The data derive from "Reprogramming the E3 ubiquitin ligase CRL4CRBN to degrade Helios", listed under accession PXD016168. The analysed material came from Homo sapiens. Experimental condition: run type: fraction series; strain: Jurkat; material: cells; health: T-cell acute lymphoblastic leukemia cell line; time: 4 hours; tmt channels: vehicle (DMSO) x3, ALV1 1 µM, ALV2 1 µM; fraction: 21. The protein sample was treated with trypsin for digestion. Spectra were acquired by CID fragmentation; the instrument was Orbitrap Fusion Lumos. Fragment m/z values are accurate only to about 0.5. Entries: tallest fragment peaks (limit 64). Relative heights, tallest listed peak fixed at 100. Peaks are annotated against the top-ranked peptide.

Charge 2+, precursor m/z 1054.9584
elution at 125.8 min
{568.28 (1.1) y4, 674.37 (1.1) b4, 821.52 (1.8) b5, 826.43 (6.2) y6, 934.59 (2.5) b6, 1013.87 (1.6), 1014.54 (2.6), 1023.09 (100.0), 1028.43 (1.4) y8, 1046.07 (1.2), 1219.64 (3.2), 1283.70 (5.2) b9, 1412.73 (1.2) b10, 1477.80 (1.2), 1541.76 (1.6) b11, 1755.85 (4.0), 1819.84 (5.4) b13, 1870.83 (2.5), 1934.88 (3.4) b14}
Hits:
1) [+229.1629]-GLC[+57.0215]NFLM[+15.9949]SDEEYDDR - high
Monoisotopic mass: 2107.9030 Da
Precursor mass error: -0.3 ppm
Cleavages seen: 9 of 14
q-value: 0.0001
Taxon: Homo sapiens
Neutral mass: 2107.902 Da
Residues the ladder does not order: G1-N4, S8-D9, Y12-D13